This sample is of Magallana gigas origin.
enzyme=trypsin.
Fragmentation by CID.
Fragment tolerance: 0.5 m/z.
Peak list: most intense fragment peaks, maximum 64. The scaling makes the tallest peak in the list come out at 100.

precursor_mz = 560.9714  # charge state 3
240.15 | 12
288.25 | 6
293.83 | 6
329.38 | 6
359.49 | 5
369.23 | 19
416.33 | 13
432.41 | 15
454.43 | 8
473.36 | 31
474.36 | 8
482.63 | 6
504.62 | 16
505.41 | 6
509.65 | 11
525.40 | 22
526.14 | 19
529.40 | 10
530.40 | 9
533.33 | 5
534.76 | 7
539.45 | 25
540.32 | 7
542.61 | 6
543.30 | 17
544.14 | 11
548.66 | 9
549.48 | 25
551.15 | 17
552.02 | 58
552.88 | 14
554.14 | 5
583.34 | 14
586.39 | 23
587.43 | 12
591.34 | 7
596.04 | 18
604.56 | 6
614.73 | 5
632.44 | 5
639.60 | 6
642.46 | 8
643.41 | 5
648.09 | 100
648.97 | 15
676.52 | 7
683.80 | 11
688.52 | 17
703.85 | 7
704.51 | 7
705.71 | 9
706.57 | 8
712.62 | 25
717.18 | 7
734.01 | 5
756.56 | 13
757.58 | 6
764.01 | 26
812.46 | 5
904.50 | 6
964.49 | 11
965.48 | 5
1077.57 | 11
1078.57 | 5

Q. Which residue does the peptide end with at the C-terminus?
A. Arginine, written R.

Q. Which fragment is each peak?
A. y2 +LR = 288.25, y3 +A = 359.49, y4 +N = 473.36, y5 +L = 586.39, y5^2+ = 293.83, y7 +GL = 756.56, y12^2+ = 648.09, y13^2+ +E = 712.62, b10^2+ = 548.66, b2-H2O = 240.15, b3-H2O = 369.23, b8-H2O^2+ = 454.43, b9-H2O = 964.49, b10-H2O = 1077.57, b10-H2O^2+ = 539.45, b11-H2O^2+ = 596.04, b13-H2O^2+ = 688.52, y4 M+1 = 474.36, y5 M+1 = 587.43, y7 M+1 = 757.58, b9-H2O M+1 = 965.48, b10-H2O M+1 = 1078.57

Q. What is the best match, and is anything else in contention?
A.
1. EQEPGRVEGLLNALR - 0.99